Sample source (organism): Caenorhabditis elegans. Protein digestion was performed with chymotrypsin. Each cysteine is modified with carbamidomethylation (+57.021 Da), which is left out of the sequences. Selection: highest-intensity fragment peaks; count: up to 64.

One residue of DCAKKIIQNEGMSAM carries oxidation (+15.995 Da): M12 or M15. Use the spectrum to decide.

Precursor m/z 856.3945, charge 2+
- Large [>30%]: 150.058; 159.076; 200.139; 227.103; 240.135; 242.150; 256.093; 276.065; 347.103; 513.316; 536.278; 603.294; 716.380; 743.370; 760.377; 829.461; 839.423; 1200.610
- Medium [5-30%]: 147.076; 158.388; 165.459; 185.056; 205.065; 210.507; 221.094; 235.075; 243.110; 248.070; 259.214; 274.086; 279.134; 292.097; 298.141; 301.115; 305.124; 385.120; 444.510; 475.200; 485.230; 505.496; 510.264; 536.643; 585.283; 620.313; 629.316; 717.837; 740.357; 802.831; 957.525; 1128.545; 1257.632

The site is M12: DCAKKIIQNEGM[Oxidation]SAM. ion(s): y1 at 150.058 and y2 at 221.094 | fits: M12 | does not fit: M15.

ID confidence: 99%
Identified fragments: {"y1": 150.058, "y2": 221.094, "a2": 248.070, "GM[Oxidation]S-H2O internal": 274.086, "b2": 276.065, "GM[Oxidation]S internal": 292.097, "NEG internal": 301.115, "b3": 347.103, "b4": 475.200, "b9++": 536.278, "b5-H2O": 585.283, "b5": 603.294, "b11-H2O++": 620.313, "b11++": 629.316, "b6": 716.380, "b7": 829.461, "b8": 957.525, "b10": 1200.610, "b11": 1257.632}